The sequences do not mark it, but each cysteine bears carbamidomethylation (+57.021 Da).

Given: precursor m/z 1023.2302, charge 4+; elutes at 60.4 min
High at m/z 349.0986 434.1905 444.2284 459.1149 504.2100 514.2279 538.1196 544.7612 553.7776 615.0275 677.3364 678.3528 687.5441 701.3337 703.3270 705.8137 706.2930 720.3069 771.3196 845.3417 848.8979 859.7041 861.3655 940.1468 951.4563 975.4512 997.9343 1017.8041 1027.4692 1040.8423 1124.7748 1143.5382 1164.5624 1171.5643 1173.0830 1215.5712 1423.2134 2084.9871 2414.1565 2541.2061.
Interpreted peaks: 678.3528 = y6, 951.4563 = y9 +GTD, 2084.9871 = y18, 1171.5643 = y21^2+ +GSL, 2541.2061 = y23 +QA, 504.2100 = b5, 975.4512 = b9, 845.3417 = b8-NH3, 349.0986 = CGM internal, 444.2284 = ILCG internal
Putative IDs:
#1 SDLMGEQTILCGMLQAGSLLCFDKLVEEGTDPAYAEK (60%)
#2 none of these (40%)
Neutral mass: 4088.892 Da

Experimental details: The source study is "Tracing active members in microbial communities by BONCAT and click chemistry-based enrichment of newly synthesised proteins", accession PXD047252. Organisms in this study: Saccharomyces cerevisiae and Escherichia coli str. K-12 substr. W3110. Ball-mill lysis, acetone or methanol/chloroform protein extraction, click-chemistry biotin tagging, enrichment on amino acid-blocked streptavidin beads with DTT elution, FASP tryptic digestion; nanoLC timsTOF Pro in PASEF mode. Sample conditions: extract: newly synthesised protein eluate (amino acid-blocked streptavidin beads). Proteolysis was carried out with trypsin. Instrument used: Bruker Daltonics timsTOF series.